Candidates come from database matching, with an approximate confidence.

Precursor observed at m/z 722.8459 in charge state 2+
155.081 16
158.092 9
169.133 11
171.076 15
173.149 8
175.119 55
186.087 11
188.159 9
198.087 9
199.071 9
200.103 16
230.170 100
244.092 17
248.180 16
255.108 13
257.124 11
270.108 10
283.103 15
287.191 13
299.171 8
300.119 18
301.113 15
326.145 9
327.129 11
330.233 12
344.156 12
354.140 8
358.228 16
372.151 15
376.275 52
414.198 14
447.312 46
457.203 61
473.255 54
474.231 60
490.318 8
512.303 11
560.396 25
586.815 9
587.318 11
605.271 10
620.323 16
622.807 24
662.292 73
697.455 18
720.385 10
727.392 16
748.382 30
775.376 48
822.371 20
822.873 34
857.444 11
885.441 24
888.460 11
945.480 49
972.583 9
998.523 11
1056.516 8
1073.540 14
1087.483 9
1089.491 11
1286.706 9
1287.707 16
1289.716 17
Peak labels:
y1 +R	175.119
y4 +P(+15.99)GE	474.231
y5 +M	605.271
y6 +G	662.292
y7 +I	775.376
y8 +L	888.460
y9 +G	945.480
y10 +Q	1073.540
b3 +GDA	244.092
b4 +G	301.113
b5 +A	372.151
y1-NH3	158.092
y3-NH3	344.156
y4-NH3	457.203
y10-NH3	1056.516
b4-H2O	283.103
b5-H2O	354.140
internal-AGA	200.103
internal-GAQ	257.124
internal-QGL	299.171
internal-P(+15.99)GE	300.119
Assignment: GDAGAQGLIGMP(+15.99)GER [0.99]
Molecular formula: C58H97N19O22S
Calculated monoisotopic mass: 1443.6776 Da
Mass error: -0.3 ppm
Explained intensity: 40%
Backbone bonds with an ion: 10 of 14
Source protein: Type I collagen (A0A3G1ZIU1)
Position in protein: 655-669
Observed mass: 1443.677 Da
Order not fixed by the main ion series: G1-A3, P12-E14

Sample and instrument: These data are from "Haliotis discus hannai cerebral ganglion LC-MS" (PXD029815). The sample was prepared from Haliotis discus hannai. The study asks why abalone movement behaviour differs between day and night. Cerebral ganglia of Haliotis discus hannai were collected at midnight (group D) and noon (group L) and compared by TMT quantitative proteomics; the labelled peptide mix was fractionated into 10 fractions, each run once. Ganglia lysed in urea/SDS buffer, trypsin digested, desalted, TMT 10-plex labelled, high-pH C18 fractionated into 10 fractions; EASY-nLC 1200 with Q Exactive HF-X, positive DDA, top-40 HCD. The sample: run type: fraction series; material: cerebral ganglion; time of day: 00:00 (group D) and 12:00 (group L) mixed in TMT set. Cleavage enzyme: trypsin. Method used for fragmentation: HCD.